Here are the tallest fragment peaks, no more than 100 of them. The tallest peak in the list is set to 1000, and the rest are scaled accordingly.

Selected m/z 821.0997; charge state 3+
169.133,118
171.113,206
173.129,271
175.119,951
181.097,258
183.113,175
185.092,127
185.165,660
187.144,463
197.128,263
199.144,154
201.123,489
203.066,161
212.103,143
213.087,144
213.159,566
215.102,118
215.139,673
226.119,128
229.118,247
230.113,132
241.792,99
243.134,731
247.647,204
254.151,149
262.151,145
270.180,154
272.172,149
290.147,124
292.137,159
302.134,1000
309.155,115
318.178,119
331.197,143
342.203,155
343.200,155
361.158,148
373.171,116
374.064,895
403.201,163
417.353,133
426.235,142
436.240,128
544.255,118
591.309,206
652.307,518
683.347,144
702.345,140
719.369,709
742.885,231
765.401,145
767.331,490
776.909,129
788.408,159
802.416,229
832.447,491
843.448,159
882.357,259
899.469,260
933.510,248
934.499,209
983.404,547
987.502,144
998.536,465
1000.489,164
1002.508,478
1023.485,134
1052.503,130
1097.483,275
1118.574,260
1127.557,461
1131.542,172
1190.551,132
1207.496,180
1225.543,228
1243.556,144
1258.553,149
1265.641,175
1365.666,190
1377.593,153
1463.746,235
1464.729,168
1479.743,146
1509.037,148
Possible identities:
1. VPTQPH[Carbamidomethyl]APIPTFGQTIQTTVDR (confidence 30%)
2. [Carbamidomethyl]-VPTQPHAPIPTFGQTIQTTVDR (confidence 30%)
Too few site-determining ions to place the modification firmly.
Neutral mass: 2460.277 Da
Fragment assignments for the leading candidate: 169.133 a2, 175.119 y1, 197.128 b2, 270.180 a3, 290.147 y2, 343.200 int QTI, 426.235 b4, 591.309 y5, 702.345 y6-17, 719.369 y6, 788.408 b7, 832.447 y7, 933.510 y8, 998.536 b9, 1118.574 y10, 1265.641 y11, 1463.746 y13

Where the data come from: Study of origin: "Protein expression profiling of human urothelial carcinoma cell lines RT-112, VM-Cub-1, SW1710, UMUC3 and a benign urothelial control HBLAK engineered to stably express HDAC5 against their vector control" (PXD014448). The sample was taken from Homo sapiens. Experimental condition: strain: HBLAK; material: cultured cells; genotype: empty vector control; health: benign urothelial; medium: CnT-Prime epithelial culture medium. Peptides were produced with trypsin as the protease. The instrument was Q Exactive, and the fragmentation method was HCD.